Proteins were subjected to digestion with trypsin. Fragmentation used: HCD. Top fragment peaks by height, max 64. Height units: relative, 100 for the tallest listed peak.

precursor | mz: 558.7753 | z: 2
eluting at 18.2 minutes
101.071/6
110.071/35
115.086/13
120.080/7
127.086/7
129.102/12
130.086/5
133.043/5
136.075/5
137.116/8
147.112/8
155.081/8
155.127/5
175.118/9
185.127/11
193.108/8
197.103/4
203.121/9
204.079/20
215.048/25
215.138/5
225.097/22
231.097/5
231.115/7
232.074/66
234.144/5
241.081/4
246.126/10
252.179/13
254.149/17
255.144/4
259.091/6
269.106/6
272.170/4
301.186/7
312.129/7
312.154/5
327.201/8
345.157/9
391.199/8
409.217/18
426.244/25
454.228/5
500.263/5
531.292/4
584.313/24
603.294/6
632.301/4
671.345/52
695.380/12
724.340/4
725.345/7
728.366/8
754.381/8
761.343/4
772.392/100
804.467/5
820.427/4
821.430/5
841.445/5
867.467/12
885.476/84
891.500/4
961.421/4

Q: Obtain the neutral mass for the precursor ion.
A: 1115.536 Da, obtained as 2 × (m/z − 1.00728).

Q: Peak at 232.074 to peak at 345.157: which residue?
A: A residue mass of 113.084, that of leucine or isoleucine (L/I), matches the observed gap of 113.083.

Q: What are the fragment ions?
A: int(PG-28) 127.09; C(cam) immonium 133.04; int(PG) 155.08; y1 175.12; a2 204.08; int(LT) 215.14; b2 232.07; y2-17 255.14; y2 272.17; b3 345.16; y4-17 409.22; y4 426.24; y6 584.31; y7 671.35; y8-18 754.38; y8 772.39; y9-18 867.47; y9 885.48

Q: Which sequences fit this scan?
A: AC(+57.02)LTSGTPGPR
Assignment confidence: 99%